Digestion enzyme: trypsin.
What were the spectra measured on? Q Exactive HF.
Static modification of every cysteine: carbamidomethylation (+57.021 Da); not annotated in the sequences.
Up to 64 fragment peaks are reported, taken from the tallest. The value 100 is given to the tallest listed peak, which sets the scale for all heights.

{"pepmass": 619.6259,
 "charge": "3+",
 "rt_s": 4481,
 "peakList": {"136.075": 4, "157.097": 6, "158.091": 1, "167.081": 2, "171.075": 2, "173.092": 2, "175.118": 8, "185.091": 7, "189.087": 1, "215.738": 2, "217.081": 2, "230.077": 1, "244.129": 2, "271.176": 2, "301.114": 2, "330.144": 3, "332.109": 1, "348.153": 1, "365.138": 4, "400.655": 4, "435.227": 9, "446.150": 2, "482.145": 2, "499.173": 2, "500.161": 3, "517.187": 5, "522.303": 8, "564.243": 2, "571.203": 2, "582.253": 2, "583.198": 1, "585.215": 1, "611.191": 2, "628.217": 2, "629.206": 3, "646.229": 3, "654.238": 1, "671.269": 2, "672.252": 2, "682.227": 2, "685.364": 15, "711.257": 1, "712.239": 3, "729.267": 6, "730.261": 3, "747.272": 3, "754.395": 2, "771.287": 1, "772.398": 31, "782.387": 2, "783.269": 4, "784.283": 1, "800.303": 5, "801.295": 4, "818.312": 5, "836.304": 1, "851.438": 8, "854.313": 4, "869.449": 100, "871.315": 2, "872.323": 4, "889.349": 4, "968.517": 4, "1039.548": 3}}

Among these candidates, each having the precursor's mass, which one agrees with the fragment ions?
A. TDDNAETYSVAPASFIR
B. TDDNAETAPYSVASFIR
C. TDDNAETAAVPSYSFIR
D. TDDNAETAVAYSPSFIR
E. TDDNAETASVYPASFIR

Chosen: C (TDDNAETAAVPSYSFIR). How many b and y ions does each candidate match? 8 for A, 10 for B, 16 for C, 12 for D and 10 for E.

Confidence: high
Fragment assignments: 136.075 (imm Y); 157.097 (int(PS-CO)); 158.091 (y1-NH3); 167.081 (int(PS-H2O)); 173.092 (int(TA)); 175.118 (y1); 185.091 (int(PS)); 189.087 (a2); 217.081 (b2); 230.077 (int(DN)); 244.129 (int(TAA)); 271.176 (y2-NH3); 301.114 (int(DNA)); 330.144 (int(PSY-H2O)); 332.109 (b3); 348.153 (int(PSY)); 435.227 (y7++); 446.150 (b4); 499.173 (b5-H2O); 500.161 (b5-NH3); 517.187 (b5); 522.303 (y4); 582.253 (int(PSYSF)); 628.217 (b6-H2O); 629.206 (b6-NH3); 646.229 (b6); 685.364 (y5); 729.267 (b7-H2O); 747.272 (b7); 754.395 (y6-H2O); 772.398 (y6); 800.303 (b8-H2O); 801.295 (b8-NH3); 818.312 (b8); 851.438 (y7-H2O); 869.449 (y7); 872.323 (b9-NH3); 889.349 (b9); 968.517 (y8); 1039.548 (y9)